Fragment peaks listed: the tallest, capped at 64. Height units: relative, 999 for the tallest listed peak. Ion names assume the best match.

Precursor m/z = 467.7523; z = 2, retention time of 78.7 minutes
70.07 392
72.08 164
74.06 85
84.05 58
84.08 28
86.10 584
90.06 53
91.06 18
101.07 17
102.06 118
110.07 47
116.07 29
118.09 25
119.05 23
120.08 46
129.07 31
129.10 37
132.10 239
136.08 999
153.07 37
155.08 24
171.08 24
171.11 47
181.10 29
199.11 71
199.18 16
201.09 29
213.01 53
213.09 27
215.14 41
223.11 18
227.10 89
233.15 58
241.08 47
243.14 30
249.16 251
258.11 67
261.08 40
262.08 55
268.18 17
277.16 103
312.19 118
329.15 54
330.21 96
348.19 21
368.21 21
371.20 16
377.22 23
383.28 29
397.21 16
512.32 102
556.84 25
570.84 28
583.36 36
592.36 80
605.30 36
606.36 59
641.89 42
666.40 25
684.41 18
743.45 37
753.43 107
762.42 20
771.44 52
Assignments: 70.07 (immonium P) | 74.06 (immonium T) | 84.05 (immonium E-H2O) | 86.10 (immonium L/I) | 101.07 (internal-AG-CO) | 102.06 (immonium E) | 129.07 (internal-AG) | 132.10 (y1) | 136.08 (immonium Y) | 171.11 (internal-PT-CO) | 181.10 (internal-PT-H2O) | 199.11 (internal-PT) | 201.09 (internal-EA) | 215.14 (y2-H2O) | 233.15 (y2) | 249.16 (a2) | 258.11 (internal-AGE) | 277.16 (b2) | 312.19 (y3-H2O) | 329.15 (internal-AGEA) | 330.21 (y3) | 348.19 (b3) | 371.20 (internal-LAGE) | 605.30 (b6)
Call: YLAGEAPTL - 0.99
PTMs: none; Chemical formula: C43H67N9O14; Calculated monoisotopic mass: 933.4807 Da; Matched intensity: 68%; Protein match: Valine--tRNA ligase (VARS1, P26640); Protein's organism: Homo sapiens; Order not shown by the fragments: Y1-L2, G4-A6

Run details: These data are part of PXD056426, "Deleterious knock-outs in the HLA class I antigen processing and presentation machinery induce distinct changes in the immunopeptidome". The material is from Homo sapiens. Which protease was used? None; the peptides were measured undigested. Acquired on Q Exactive HF with HCD.